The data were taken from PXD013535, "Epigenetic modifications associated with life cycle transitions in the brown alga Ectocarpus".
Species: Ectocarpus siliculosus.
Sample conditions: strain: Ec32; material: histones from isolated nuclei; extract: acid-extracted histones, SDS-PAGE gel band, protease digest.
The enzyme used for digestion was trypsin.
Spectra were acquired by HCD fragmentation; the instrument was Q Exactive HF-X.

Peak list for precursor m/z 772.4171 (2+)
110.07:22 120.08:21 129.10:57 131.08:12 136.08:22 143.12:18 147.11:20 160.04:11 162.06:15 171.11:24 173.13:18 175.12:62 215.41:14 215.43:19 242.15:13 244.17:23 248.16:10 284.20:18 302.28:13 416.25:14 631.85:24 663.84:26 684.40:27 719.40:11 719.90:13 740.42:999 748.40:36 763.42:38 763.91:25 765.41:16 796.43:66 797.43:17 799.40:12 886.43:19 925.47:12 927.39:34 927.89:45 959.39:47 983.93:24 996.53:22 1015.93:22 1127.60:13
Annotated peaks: 175.12 (y_1 +R); 748.40 (y_6); 796.43 (b_8); 925.47 (b_9 +E); 684.40 (y_6-CH4SO); 663.84 (y_12-NH3 2+); 719.90 (y_13-H2O 2+); 173.13 (a_2); 740.42 (precursor-CH4SO 2+); 763.42 (precursor-H2O 2+); 763.91 (precursor-NH3 2+)
Candidate peptides:
1. SLPVRAGDEVM[Oxidation]VVR (confidence 0.60)
Neutral mass: 1542.820 Da